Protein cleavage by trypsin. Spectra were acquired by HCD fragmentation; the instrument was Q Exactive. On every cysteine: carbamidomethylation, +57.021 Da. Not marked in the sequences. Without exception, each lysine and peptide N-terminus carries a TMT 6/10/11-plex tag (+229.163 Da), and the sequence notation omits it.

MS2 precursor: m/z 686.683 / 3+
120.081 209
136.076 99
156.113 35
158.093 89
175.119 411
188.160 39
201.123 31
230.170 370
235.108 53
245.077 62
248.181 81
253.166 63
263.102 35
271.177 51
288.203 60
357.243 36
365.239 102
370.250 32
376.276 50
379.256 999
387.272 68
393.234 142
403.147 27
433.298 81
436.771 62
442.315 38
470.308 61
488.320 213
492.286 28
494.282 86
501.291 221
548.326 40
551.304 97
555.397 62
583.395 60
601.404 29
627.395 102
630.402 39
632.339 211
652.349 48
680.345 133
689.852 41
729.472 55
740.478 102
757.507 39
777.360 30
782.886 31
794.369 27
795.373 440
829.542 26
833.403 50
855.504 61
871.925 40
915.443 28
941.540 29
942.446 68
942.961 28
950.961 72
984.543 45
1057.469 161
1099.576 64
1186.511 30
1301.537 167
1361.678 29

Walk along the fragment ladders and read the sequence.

Neutral mass 2057.027 Da (precursor m/z 686.683, 3+).

The y-ion series, read from the C-terminus, with a start of 19.018 (water plus a proton):
y1 175.119: +156.101 = R
y2 288.203: +113.084 = L/I
y3 387.272: +99.069 = V
y4 488.320: +101.048 = T
y6 757.507: +269.187 = possibly L/I + R (order not shown)
Remainder from the last y ion to MH+: 1300.53 = a gap, not read here

b ions, from the N-terminus, starting at a proton (1.007):
b1 393.234: +392.227 = Y with the terminal +229.16
b2 494.282: +101.048 = T
b3 551.304: +57.022 = G
b4 680.345: +129.041 = E
b5 795.373: +115.028 = D
b6 942.446: +147.073 = F
b7 1057.469: +115.023 = D
b8 1186.511: +129.042 = E
b9 1301.537: +115.026 = D

These steps get as far as YTGEDFDED[gap 269.187]TVLR, leaving the gaps open. Each L may be isoleucine.

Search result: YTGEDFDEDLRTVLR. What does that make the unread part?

269.187 = LR (calculated 269.185)
Peptide mass: 2057.027 Da (calculated).

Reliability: 0.99
Matched peaks:
| m/z | ion |
|---|---|
| 120.08 | imm. F |
| 136.08 | imm. Y |
| 158.09 | y1-NH3 |
| 175.12 | y1 |
| 201.12 | internal-TV |
| 230.17 | tag ion |
| 235.11 | internal-DF-CO |
| 245.08 | internal-ED |
| 263.10 | internal-DF |
| 271.18 | y2-NH3 |
| 288.20 | y2 |
| 365.24 | a1 |
| 379.26 | y6²⁺ |
| 387.27 | y3 |
| 393.23 | b1 |
| 403.15 | internal-TGED |
| 436.77 | y7²⁺ |
| 470.31 | y4-H2O |
| 488.32 | y4 |
| 492.29 | y8-H2O²⁺ |
| 494.28 | b2 |
| 501.29 | y8²⁺ |
| 551.30 | b3 |
| 627.40 | y5-NH3 |
| 632.34 | y10²⁺ |
| 652.35 | a4 |
| 680.35 | b4 |
| 689.85 | y11²⁺ |
| 740.48 | y6-NH3 |
| 757.51 | y6 |
| 777.36 | b5-H2O |
| 782.89 | y13²⁺ |
| 795.37 | b5 |
| 833.40 | y14²⁺ |
| 855.50 | y7-NH3 |
| 942.45 | b6 |
| 984.54 | y8-NH3 |
| 1057.47 | b7 |
| 1099.58 | y9-NH3 |
| 1186.51 | b8 |
| 1301.54 | b9 |
| 1361.68 | y11-NH3 |